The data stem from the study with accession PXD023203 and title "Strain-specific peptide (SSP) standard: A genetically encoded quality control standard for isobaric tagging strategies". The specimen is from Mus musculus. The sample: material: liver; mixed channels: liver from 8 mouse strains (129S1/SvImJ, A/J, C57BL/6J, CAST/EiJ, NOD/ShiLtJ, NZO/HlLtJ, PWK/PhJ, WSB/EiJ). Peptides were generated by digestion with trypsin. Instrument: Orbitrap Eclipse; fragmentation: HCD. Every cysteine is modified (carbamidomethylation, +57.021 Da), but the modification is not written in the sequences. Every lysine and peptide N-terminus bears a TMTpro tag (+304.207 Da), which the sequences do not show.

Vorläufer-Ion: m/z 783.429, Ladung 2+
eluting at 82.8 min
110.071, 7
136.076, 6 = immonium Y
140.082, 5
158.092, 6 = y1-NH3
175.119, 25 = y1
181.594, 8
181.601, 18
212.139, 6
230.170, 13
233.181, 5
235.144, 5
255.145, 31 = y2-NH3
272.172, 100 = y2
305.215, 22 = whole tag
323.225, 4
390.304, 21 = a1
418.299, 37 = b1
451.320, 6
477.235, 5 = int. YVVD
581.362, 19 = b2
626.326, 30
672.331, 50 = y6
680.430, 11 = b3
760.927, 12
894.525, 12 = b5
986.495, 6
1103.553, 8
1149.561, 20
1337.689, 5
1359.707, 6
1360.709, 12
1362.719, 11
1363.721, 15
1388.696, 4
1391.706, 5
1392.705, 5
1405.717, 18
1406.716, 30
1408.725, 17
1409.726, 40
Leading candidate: IYVVDVGS(fo)EPR - 0.85
Modifications: formylation on S8
Matched intensity: 52%
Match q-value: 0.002
Order taken from the database: V4-D5, V6-E9